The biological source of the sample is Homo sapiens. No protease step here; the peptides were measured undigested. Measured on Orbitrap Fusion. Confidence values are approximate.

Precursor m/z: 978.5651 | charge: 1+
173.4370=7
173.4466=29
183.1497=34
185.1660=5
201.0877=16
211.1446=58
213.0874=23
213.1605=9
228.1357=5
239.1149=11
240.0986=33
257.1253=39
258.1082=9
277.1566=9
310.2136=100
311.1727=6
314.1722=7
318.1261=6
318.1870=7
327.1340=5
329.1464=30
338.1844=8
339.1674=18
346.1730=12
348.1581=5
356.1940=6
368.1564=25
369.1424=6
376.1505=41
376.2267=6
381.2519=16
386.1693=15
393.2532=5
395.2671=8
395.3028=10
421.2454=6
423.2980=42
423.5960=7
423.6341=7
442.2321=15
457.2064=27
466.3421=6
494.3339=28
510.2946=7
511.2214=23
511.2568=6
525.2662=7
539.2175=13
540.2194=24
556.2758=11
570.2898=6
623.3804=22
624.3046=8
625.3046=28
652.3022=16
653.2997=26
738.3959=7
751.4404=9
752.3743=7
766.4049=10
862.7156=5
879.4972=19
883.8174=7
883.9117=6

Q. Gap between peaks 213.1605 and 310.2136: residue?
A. The gap is 97.0531, which matches proline (P), residue mass 97.0528.

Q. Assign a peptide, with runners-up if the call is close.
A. VLPLGLETH (confident, 98%)

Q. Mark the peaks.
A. 310.2136 is b3, 423.2980 is b4, 257.1253 is y2, 368.1564 is y3-H2O, 879.4972 is y8, 381.2519 is int LPLG, 386.1693 is y3, 556.2758 is y5, 239.1149 is y2-H2O, 395.3028 is a4, 766.4049 is y7, 213.1605 is b2, 510.2946 is int PLGLE, 185.1660 is a2

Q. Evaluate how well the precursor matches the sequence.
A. The calculated m/z comes out at 978.5619, for an error of +3.3 ppm.

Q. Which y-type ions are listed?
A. y2, y3, y5, y7 and y8.

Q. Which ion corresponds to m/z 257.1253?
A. m/z: 257.1253 | Ion: y2 | Description: the last 2 residues (TH), charge 1+